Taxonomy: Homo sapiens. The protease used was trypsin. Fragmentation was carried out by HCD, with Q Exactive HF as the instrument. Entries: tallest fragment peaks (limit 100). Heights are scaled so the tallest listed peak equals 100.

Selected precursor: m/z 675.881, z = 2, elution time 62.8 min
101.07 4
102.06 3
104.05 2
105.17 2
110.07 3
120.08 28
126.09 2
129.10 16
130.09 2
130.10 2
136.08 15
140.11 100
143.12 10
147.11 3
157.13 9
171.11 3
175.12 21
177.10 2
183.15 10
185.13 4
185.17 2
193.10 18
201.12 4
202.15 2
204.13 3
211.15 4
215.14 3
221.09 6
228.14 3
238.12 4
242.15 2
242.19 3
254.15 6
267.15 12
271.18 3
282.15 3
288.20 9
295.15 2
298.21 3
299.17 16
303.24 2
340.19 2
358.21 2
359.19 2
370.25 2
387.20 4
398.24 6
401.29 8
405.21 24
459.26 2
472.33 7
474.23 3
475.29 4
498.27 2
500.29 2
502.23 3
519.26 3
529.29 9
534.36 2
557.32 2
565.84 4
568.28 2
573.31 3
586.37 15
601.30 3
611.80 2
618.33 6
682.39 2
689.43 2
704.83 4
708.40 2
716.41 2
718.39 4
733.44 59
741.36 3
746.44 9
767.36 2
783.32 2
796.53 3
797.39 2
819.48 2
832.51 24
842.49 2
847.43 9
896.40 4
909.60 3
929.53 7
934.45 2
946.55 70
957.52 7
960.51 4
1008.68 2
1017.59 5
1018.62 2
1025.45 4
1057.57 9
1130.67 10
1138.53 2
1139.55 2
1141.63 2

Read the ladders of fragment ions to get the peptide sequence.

The uncharged mass of the precursor at m/z 675.881 (2+) is 1349.747 Da.

Starting from water plus a proton (19.018), the y series reads from the C-terminus:
y1 175.12: +156.10 = R
y2 288.20: +113.08 = L/I
y3 401.29: +113.09 = L/I
y4 472.33: +71.04 = A
y5 586.37: +114.04 = N
y6 733.44: +147.07 = F
y7 832.51: +99.07 = V
y8 946.55: +114.04 = N
y(n) 1130.67: +184.12 = a mass that would fit A + L/I
Intact peptide (MH+) less the final y ion: 220.08 = a mass that would fit G + Y

b series, read from the N-terminus, beginning at a proton (1.007):
b2 221.09: +220.08 = a mass that would fit G + Y
b(n) 405.21: +184.12 = a mass that would fit A + L/I
b(n) 519.26: +114.05 = N
b(n) 618.33: +99.07 = V

Putting the steps together: [220.08][184.12]NVFNALLR. This is not a full sequence. Read L as L or I.

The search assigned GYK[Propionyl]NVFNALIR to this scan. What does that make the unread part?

Gap 220.08 -> GY (220.085)
Gap 184.12 -> K[Propionyl] (184.121)
Peptide mass: 1349.746 Da (calculated).

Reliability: fairly high
Peaks accounted for: imm(F) = 120.08 | imm(Y) = 136.08 | internal-AL-28 = 157.13 | y1 = 175.12 | internal-AL = 185.13 | a2 = 193.10 | b2 = 221.09 | y2-17 = 271.18 | y2 = 288.20 | internal-ALI = 298.21 | internal-K[Propionyl]N = 299.17 | b3-18 = 387.20 | internal-K[Propionyl]NV = 398.24 | y3 = 401.29 | b3 = 405.21 | y4 = 472.33 | b4-17 = 502.23 | b4 = 519.26 | y9-17^2+ = 557.32 | y9^2+ = 565.84 | y5 = 586.37 | b5-17 = 601.30 | b5 = 618.33 | y6-17 = 716.41 | y6 = 733.44 | y7 = 832.51 | y8-17 = 929.53 | y8 = 946.55 | y9 = 1130.67